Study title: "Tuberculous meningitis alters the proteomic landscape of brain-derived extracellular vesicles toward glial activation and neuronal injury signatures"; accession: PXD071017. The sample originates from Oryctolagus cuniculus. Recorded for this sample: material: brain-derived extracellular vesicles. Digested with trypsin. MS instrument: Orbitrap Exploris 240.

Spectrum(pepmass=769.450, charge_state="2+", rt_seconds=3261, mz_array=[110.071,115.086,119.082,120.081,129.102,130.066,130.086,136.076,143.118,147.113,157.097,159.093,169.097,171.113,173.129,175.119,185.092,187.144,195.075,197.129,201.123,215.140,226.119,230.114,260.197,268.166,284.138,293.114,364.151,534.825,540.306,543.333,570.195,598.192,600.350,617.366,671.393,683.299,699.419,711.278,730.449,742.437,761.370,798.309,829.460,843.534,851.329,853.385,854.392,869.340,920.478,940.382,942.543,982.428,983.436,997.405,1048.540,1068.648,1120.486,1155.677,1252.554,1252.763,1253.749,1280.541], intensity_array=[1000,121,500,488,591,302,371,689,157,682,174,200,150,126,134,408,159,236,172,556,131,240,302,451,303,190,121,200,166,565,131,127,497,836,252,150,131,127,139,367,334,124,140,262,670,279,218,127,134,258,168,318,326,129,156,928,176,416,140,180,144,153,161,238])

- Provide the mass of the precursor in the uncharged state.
  That works out to 1536.885 Da: (m/z − 1.00728) × 2.

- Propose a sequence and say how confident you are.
    LTAPSPQIIQQTLK | 0.99

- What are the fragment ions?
  - 147.11: y1+
- 129.10: y1-H2O+
- 534.83: y9++
- 197.13: b2-H2O+
- 1068.65: y9+
- 130.09: y1-NH3+
- 730.45: y6+
- 260.20: y2+
- 843.53: y7+
- 215.14: b2+
- 187.14: a2+
- 268.17: b3-H2O+
- 1155.68: y10+
- 617.37: y5+